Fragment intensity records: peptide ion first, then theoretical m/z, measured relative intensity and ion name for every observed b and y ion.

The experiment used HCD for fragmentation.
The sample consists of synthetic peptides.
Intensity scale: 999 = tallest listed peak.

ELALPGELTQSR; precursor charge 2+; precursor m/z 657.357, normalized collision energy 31
BEGIN PEAKS
175.119 / 32 y1
243.134 / 272 b2
262.151 / 14 y2
314.171 / 441 b3
390.210 / 10 y3
395.706 / 2 y7^2+
427.255 / 23 b4
444.233 / 246 y8^2+
491.257 / 32 y4
500.775 / 36 y9^2+
581.329 / 1 b6
604.341 / 42 y5
710.372 / 1 b7
733.384 / 30 y6
790.405 / 84 y7
887.458 / 999 y8
1000.542 / 59 y9
1052.562 / 4 b10
1071.579 / 82 y10
1139.594 / 4 b11
END PEAKS

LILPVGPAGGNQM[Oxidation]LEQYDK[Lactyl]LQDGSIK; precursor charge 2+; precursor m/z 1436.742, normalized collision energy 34
BEGIN PEAKS
147.113 / 290 y1
227.175 / 968 b2
260.197 / 254 y2
404.250 / 999 y4
519.277 / 861 y5
647.336 / 679 y6
760.420 / 597 y7
960.536 / 669 y8
1075.563 / 570 y9
1169.055 / 377 y21^2+
1235.120 / 262 b22^2+
1238.626 / 552 y10
1366.685 / 576 y11
1495.728 / 289 y12
1608.812 / 176 y13
END PEAKS

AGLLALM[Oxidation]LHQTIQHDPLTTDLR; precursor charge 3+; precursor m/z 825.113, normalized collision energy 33
BEGIN PEAKS
129.066 / 28 b2
175.119 / 105 y1
242.150 / 487 b3
288.203 / 846 y2
355.234 / 119 b4
426.271 / 138 b5
504.278 / 42 y4
539.355 / 44 b6
605.325 / 41 y5
815.462 / 999 y7
829.938 / 33 b15^2+
837.932 / 81 y14^2+
930.489 / 164 y8
1024.533 / 36 y17^2+
1060.052 / 55 y18^2+
1067.548 / 182 y9
1165.640 / 57 b11
1195.607 / 47 y10
1308.691 / 46 y11
1409.738 / 45 y12
1537.797 / 43 y13
END PEAKS

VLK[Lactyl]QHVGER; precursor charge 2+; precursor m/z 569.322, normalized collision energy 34
BEGIN PEAKS
175.119 / 298 y1
213.160 / 128 b2
299.159 / 59 y5^2+
304.162 / 37 y2
361.183 / 454 y3
363.188 / 13 y6^2+
413.276 / 243 b3
460.251 / 307 y4
463.246 / 651 y7^2+
519.788 / 534 y8^2+
541.334 / 28 b4
597.310 / 733 y5
678.393 / 115 b5
725.369 / 896 y6
777.462 / 73 b6
834.483 / 14 b7
925.485 / 999 y7
963.526 / 27 b8
1038.569 / 135 y8
END PEAKS

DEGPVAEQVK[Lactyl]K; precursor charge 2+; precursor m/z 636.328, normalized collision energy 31
BEGIN PEAKS
147.113 / 501 y1
245.077 / 456 b2
302.098 / 371 b3
347.229 / 457 y2
352.203 / 2 y5^2+
399.151 / 83 b4
446.297 / 147 y3
485.782 / 309 y8^2+
498.219 / 54 b5
514.293 / 217 y9^2+
569.257 / 26 b6
574.356 / 200 y4
698.299 / 19 b7
703.398 / 445 y5
774.436 / 999 y6
826.358 / 20 b8
873.504 / 267 y7
925.426 / 16 b9
970.557 / 263 y8
1027.578 / 190 y9
1125.542 / 17 b10
1156.621 / 4 y10
END PEAKS